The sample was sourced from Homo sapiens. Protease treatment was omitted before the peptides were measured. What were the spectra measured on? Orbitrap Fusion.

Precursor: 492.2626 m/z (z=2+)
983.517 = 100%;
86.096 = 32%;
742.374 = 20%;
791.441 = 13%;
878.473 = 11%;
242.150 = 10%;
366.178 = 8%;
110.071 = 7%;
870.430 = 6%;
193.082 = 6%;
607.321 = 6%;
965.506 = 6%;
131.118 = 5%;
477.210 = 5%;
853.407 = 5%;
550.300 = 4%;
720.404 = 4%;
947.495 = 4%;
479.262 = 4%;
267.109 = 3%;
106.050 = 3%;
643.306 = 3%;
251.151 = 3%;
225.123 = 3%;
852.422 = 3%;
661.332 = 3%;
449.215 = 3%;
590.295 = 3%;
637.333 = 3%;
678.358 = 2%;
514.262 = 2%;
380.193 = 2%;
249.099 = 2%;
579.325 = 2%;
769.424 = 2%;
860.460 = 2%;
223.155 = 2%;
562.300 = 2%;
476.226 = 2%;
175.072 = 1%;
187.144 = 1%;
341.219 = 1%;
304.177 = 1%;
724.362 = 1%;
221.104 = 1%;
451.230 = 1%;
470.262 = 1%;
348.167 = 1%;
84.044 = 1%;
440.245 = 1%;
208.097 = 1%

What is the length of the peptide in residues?
9 amino acid residues.

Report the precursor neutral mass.
A neutral mass of 982.511 Da follows from (m/z − 1.00728) × 2.

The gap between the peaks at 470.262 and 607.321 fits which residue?
The spacing comes out at 137.059. That corresponds to histidine (H), residue mass 137.059.

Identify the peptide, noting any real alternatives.
IQVEHLASS
Reliability: almost certain, 99%
Other possibilities: none found

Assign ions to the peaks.
84.044: immonium E-H2O
86.096: immonium L/I
106.050: y1
110.071: immonium H
175.072: y2-H2O
193.082: y2
223.155: int(HL-CO)
225.123: b2-NH3
242.150: b2
249.099: int(EH-H2O)
251.151: int(HL)
267.109: int(EH)
341.219: b3
348.167: int(VEH-H2O)
366.178: int(VEH)
380.193: int(EHL)
451.230: int(EHLA)
470.262: b4
479.262: int(VEHL)
514.262: y5
579.325: a5
590.295: b5-NH3
607.321: b5
643.306: y6
720.404: b6
724.362: y7-H2O
742.374: y7
791.441: b7
852.422: y8-H2O
853.407: y8-NH3
860.460: b8-H2O
870.430: y8
878.473: b8
983.517: parent

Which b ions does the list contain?
b2, b3, b4, b5, b6, b7 and b8.

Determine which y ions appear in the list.
y1, y2, y5, y6, y7 and y8.

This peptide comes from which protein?
Zinc finger protein 384 (ZNF384, Q8TF68), residues 569 to 577.